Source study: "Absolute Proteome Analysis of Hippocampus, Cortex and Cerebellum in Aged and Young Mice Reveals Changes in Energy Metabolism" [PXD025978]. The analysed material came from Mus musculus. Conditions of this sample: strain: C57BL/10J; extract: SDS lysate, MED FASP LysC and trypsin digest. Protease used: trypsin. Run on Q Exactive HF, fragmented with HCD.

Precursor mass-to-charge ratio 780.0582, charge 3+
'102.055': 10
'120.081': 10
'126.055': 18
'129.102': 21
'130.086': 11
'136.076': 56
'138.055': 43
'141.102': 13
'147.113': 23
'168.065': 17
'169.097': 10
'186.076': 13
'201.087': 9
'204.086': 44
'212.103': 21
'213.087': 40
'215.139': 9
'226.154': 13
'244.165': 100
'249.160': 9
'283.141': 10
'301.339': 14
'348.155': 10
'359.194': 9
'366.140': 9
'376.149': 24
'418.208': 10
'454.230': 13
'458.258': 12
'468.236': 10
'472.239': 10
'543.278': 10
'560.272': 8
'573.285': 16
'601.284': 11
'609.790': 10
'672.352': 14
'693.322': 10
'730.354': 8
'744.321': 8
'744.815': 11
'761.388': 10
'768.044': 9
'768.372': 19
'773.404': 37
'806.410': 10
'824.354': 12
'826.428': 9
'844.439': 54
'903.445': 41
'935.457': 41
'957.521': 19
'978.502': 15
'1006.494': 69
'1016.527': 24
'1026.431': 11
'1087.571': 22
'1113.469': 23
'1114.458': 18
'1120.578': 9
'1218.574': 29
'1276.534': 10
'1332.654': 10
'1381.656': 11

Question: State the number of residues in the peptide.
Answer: Its length is 21 residues.

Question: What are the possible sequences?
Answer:
1) IYRNTGTEAPDYLATVDVDPK [0.99]

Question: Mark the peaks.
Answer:
- imm(E), 102.055
- y1-H2O, 129.102
- y1-NH3, 130.086
- imm(Y), 136.076
- int(AP-CO), 141.102
- y1, 147.113
- int(AP), 169.097
- int(EA), 201.087
- int(PD), 213.087
- y2-H2O, 226.154
- y2, 244.165
- a2, 249.160
- y3, 359.194
- int(PDY), 376.149
- y4, 458.258
- b8^2, 468.236
- b10-H2O^2, 543.278
- int(PDYLA), 560.272
- y5, 573.285
- b11-NH3^2, 601.284
- b11^2, 609.790
- y6, 672.352
- y7, 773.404
- b7, 806.410
- y8-H2O, 826.428
- y8, 844.439
- b8, 935.457
- y9, 957.521
- a9, 978.502
- b9, 1006.494
- y10, 1120.578
- b11, 1218.574
- y12, 1332.654
- b12, 1381.656

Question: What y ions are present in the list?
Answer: y1, y2, y3, y4, y5, y6, y7, y8, y9, y10 and y12.

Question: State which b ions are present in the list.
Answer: b7, b8, b9, b11 and b12.

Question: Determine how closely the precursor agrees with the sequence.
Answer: The expected m/z is 780.0569, making the error +1.7 ppm.